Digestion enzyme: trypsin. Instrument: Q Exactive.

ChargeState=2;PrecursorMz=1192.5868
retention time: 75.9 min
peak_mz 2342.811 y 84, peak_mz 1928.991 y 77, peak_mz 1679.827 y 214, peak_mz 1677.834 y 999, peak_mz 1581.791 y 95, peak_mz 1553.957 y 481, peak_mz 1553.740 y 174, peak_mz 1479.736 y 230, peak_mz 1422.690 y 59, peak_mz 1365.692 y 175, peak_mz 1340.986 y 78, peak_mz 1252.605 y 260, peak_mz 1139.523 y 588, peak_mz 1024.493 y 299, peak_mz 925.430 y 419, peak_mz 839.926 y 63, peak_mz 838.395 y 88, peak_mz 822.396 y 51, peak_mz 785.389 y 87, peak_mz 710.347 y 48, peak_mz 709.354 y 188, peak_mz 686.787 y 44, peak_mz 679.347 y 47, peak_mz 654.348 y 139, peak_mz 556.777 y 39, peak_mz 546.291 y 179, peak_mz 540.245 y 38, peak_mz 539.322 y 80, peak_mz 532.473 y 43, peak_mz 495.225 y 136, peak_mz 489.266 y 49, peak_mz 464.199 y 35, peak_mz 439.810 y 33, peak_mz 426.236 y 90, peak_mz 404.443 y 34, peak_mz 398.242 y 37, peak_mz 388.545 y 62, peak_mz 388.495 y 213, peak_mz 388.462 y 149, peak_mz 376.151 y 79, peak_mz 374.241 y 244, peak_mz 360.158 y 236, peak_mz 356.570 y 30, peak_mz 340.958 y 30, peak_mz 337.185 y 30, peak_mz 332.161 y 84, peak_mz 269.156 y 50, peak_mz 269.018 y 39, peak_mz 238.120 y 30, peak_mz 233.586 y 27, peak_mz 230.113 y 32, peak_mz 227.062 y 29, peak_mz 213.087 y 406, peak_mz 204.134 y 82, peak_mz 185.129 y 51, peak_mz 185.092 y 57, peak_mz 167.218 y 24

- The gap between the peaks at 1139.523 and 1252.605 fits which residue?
  The spacing comes out at 113.082. That corresponds to leucine or isoleucine (L/I), residue mass 113.084.

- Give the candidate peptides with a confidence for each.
  #1 ALYPDFPTGGLIDVSEYGDGLGK (0.99)

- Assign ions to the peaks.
  y2 +GK: 204.134
y4 +GL: 374.241
y5 +D: 489.266
y6 +G: 546.291
y7 +Y: 709.354
y8 +E: 838.395
y9 +S: 925.430
y10 +V: 1024.493
y11 +D: 1139.523
y12 +I: 1252.605
y13 +L: 1365.692
y15 +GG: 1479.736
y17 +PT: 1677.834
b2 +AL: 185.129
PD-CO internal: 185.092
PD internal: 213.087
PDF internal: 360.158
YPD internal: 376.151
PTGGL internal: 426.236
PTGGLI internal: 539.322

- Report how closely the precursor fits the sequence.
  The theoretical value, m/z 1192.5865, yields a relative error of +0.3 ppm.

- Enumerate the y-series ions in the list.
  y2, y4, y5, y6, y7, y8, y9, y10, y11, y12, y13, y15 and y17.

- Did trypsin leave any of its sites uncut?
  It has none.

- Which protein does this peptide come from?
  DNA topoisomerase IV subunit A (FUT82_06155, A0AAE6M6J4, Treponema phagedenis), residues 186 to 208; it is shared, with other genes numbering 1.